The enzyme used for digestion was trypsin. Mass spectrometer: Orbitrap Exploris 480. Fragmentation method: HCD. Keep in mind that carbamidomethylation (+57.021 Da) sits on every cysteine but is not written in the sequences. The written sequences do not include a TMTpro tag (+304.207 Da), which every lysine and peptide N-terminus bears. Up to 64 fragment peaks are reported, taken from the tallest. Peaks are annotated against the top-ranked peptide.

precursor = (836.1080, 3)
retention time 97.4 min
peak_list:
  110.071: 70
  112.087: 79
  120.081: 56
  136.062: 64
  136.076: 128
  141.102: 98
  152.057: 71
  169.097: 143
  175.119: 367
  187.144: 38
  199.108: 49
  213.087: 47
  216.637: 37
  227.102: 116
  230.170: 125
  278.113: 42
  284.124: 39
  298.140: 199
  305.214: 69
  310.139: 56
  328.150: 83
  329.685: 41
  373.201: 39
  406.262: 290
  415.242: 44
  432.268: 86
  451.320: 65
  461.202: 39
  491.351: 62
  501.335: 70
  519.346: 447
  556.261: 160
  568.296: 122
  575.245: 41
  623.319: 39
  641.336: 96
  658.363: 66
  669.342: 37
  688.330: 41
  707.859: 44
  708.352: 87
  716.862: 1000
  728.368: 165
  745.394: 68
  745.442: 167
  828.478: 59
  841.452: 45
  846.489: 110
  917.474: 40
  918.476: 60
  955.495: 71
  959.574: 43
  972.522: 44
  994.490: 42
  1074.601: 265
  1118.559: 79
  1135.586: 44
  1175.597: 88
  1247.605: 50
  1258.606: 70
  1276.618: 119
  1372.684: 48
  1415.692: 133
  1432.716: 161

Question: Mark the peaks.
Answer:
immonium R-NH3	112.087
immonium Y	136.076
internal-PA-CO	141.102
internal-PA	169.097
y(1)	175.119
internal-PE-CO	199.108
internal-DP	213.087
y(3)^2	216.637
internal-PE	227.102
internal-YN	278.113
internal-DPA	284.124
internal-PAE	298.140
tag ion	305.214
internal-PET-H2O	310.139
internal-PET	328.150
y(5)^2	329.685
y(6)^2	373.201
b(1)	406.262
y(3)-NH3	415.242
y(3)	432.268
internal-PAEY	461.202
a(2)	491.351
b(2)-H2O	501.335
b(2)	519.346
internal-PETLD	556.261
y(9)^2	568.296
internal-PAEYN	575.245
y(5)-NH3	641.336
y(5)	658.363
internal-PAEYNI	688.330
y(12)-H2O^2	707.859
y(12)-NH3^2	708.352
y(12)^2	716.862
y(6)-NH3	728.368
y(6)	745.394
b(4)	745.442
b(5)-H2O	828.478
y(7)-NH3	841.452
b(5)	846.489
y(8)-NH3	955.495
b(6)	959.574
y(8)	972.522
y(17)^2	994.490
b(7)	1074.601
y(9)-NH3	1118.559
y(9)	1135.586
y(10)-NH3	1247.605
y(12)-NH3	1415.692
y(12)	1432.716

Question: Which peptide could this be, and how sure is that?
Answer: TLPETLDPAEYNISPETRR [firm, 99%]

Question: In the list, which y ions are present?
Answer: y1, y3, y5, y6, y8, y9, y12 and y17.